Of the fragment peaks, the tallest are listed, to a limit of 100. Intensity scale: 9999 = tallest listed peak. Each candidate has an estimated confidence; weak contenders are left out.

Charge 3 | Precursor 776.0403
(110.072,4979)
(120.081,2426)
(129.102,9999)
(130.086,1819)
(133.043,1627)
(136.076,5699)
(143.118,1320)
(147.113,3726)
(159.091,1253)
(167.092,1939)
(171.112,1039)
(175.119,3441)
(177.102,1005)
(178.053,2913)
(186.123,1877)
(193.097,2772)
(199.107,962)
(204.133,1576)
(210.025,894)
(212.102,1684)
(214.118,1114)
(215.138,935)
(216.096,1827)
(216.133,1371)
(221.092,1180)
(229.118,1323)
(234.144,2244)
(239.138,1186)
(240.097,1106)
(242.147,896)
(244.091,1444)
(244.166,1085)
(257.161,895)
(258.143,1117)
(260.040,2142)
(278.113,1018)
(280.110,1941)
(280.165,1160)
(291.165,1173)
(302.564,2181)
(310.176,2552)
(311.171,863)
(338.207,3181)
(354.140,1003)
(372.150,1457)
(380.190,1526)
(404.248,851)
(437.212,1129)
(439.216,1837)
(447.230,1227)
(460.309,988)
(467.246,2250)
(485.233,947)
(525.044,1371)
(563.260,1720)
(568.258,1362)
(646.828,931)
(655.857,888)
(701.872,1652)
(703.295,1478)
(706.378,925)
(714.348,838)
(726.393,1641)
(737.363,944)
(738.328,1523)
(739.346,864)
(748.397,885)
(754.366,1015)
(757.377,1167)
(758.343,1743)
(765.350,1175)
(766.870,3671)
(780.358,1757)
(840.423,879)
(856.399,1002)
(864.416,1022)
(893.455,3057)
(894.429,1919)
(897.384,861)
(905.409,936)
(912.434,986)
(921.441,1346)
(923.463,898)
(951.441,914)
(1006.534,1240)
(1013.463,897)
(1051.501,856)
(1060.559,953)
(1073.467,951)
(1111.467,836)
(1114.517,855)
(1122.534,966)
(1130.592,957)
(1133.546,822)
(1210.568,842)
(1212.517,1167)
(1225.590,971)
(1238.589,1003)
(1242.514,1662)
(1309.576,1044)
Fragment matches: 129.102: y1-18; 130.086: y1-17; 136.076: Y immonium; 147.113: y1; 216.096: a2; 244.091: b2; 258.143: y2-18; 354.140: b3-18; 372.150: b3; 404.248: y3; 485.233: b4; 856.399: b7; 894.429: y7-18; 912.434: y7; 921.441: y15^2; 1013.463: y8; 1114.517: y9; 1210.568: y10-18
Candidate: (cam)-ADQIKDQIENTTSEYEKEK (prob. 55%) / AD(cam)QIKDQIENTTSEYEKEK (prob. 15%) / none of these (prob. 30%)
These differ only in where the modification sits.

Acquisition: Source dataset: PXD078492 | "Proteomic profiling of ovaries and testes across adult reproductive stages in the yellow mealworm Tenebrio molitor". Species sampled: Tenebrio molitor. The digesting enzyme was trypsin. Instrument: Q Exactive HF, HCD.